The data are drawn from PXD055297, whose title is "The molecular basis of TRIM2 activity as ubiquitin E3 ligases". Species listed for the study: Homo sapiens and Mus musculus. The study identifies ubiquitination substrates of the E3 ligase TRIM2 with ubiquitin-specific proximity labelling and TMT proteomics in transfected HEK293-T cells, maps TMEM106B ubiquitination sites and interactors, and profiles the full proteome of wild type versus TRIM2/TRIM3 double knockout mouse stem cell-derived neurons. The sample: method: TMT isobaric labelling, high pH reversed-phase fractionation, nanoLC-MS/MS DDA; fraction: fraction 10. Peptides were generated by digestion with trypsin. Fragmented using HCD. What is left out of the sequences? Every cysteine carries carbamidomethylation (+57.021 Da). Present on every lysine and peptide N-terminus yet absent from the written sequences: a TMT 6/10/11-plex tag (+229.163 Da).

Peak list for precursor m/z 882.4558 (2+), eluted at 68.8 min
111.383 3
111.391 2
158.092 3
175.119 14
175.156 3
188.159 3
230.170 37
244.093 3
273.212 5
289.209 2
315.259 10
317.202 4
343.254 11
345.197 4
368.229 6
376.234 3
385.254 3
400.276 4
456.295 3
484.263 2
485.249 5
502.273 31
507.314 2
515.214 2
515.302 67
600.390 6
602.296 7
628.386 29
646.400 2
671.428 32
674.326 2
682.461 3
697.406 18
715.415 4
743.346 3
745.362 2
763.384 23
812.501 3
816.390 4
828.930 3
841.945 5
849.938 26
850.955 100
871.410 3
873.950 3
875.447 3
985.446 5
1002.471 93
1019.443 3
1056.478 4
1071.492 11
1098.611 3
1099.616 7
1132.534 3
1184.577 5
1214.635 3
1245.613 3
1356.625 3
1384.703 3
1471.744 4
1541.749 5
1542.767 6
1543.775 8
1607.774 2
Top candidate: SSM(+15.99)DSAEELLAPLR (90%)
Mods: oxidation on M3; Calculated mass: 1762.8974 Da; Backbone bonds with an ion: 6 of 13; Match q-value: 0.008; Residues whose order the peaks leave open: S2-D4, S5-E8, P12-L13
Assigned peaks: 175.119 [y1] | 385.254 [y3] | 456.295 [y4] | 682.461 [y6] | 1098.611 [y10] | 317.202 [b1] | 158.092 [y1-NH3] | 368.229 [y3-NH3] | 602.296 [b4-CH4SO] | 289.209 [a1] | 376.234 [a2] | 873.950 [precursor-NH3²⁺] | 230.170 [cleaved tag]